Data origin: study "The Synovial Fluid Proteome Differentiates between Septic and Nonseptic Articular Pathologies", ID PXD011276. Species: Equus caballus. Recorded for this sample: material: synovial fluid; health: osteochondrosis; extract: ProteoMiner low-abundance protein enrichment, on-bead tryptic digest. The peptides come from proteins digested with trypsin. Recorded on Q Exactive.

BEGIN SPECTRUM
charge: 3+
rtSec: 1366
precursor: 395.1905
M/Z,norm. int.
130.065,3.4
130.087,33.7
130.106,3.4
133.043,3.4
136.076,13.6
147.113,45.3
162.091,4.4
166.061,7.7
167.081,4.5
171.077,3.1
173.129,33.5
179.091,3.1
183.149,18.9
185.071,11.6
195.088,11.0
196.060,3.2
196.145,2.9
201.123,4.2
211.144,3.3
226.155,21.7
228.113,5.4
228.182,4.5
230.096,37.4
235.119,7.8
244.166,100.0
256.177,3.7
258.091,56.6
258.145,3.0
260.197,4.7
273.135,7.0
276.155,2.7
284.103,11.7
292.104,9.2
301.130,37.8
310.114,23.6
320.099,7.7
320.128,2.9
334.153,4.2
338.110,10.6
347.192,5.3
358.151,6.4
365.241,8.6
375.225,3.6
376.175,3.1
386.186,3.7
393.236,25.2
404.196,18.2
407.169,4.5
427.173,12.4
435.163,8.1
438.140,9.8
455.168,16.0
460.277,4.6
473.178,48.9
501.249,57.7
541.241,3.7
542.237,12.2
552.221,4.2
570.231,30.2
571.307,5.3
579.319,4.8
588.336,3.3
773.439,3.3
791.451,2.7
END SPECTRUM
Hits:
1. YHGDPIPC[Carbamidomethyl]PK: secure
Mods: carbamidomethylation on C8; Share of listed intensity explained: 70%; Bond coverage: 8 of 9; Organism: Equus caballus; Residues whose order the peaks leave open: Y1-H2
Marked peaks: 244.166: y2; 501.249: y4; 258.091: int PC[Carbamidomethyl]; 473.178: b4; 147.113: y1; 301.130: b2; 230.096: int PC[Carbamidomethyl]-CO; 130.087: y1-NH3; 570.231: b5; 310.114: int HGD; 226.155: y2-H2O; 183.149: int PI-CO; 404.196: y3; 455.168: b4-H2O; 136.076: Y immonium; 542.237: a5; 195.088: int HG; 273.135: a2; 358.151: b3; 407.169: int HGDP; 552.221: b5-H2O; 386.186: y3-H2O; 133.043: C(cam) immonium; 211.144: int PI